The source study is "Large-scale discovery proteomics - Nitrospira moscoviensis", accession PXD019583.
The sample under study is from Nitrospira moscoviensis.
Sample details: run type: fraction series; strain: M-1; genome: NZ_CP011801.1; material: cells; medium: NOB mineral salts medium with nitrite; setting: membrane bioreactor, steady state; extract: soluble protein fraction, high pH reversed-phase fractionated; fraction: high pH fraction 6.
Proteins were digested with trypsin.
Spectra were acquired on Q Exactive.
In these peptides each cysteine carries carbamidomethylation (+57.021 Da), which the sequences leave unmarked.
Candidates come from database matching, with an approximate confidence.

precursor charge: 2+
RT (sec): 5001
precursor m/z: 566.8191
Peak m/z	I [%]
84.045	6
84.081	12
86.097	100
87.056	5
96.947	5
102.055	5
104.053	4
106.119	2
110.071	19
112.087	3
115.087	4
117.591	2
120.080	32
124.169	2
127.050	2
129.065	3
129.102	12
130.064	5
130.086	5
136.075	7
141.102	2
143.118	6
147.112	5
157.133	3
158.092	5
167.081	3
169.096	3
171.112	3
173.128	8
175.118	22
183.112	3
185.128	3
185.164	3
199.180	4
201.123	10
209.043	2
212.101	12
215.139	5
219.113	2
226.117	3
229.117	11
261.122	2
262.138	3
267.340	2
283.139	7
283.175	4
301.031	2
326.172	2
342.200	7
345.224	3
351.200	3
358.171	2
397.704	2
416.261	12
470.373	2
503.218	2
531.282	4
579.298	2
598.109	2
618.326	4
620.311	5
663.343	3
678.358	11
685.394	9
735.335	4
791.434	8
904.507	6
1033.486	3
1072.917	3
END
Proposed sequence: LDLLFDAGLR
Match probability: 99%
Alternatives: none close
Elemental formula: C52H85N13O15 | Calculated mass: 1131.6288 Da | Share of listed intensity explained: 52% | Backbone bonds with an ion: 7 of 9 | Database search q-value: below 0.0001 | Protein match: Rhodanese domain-containing protein (NITMOv2_1005, A0A0K2GA36) | Protein positions: 616-625 | Residues whose order the peaks leave open: L1-D2, G8-L9
Interpreted peaks: 86.097 (immonium L/I), 112.087 (immonium R-NH3), 120.080 (immonium F), 129.065 (internal AG), 143.118 (internal GL-CO), 158.092 (y1-NH3), 171.112 (internal GL), 175.118 (y1), 201.123 (a2), 229.117 (b2), 342.200 (b3), 345.224 (y3), 416.261 (y4), 531.282 (y5), 678.358 (y6), 791.434 (y7), 904.507 (y8)